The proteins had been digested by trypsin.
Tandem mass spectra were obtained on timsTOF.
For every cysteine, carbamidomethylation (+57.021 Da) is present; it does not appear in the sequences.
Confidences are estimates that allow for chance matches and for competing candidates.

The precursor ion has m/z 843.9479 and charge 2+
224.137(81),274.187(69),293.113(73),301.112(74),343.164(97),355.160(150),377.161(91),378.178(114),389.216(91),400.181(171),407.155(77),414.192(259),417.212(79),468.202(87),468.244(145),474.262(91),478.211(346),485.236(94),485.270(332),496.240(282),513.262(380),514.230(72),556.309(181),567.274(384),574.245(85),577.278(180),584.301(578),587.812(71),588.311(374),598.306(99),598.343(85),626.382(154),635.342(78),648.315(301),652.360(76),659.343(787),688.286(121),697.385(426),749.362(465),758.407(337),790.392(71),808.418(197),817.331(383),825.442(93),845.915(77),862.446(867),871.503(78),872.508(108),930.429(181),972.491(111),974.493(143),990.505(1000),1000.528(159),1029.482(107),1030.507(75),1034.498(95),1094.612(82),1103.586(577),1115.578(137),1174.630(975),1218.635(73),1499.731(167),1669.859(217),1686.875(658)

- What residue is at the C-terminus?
  K (lysine).

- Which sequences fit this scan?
  VADNLAIQLTAVTDDK
Probability: 0.99

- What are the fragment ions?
  301.112	int. ADN
377.161	y3
400.181	b4
478.211	y4
485.270	a5
496.240	b5-NH3
513.262	b5
556.309	a6
567.274	b6-NH3
577.278	y5
584.301	b6
587.812	y11++
648.315	y6
697.385	b7
749.362	y7
808.418	b8-NH3
825.442	b8
862.446	y8
972.491	y9-H2O
990.505	y9
1103.586	y10
1174.630	y11
1686.875	precursor

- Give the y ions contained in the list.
  y3, y4, y5, y6, y7, y8, y9, y10 and y11.

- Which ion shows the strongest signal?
  The peak at m/z 990.505 belongs to y9, i.e. the last 9 residues (QLTAVTDDK), charge 1+.

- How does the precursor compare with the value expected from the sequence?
  -1.4 ppm, based on a calculated m/z of 843.9491.

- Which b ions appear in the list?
  b4, b5, b6, b7 and b8.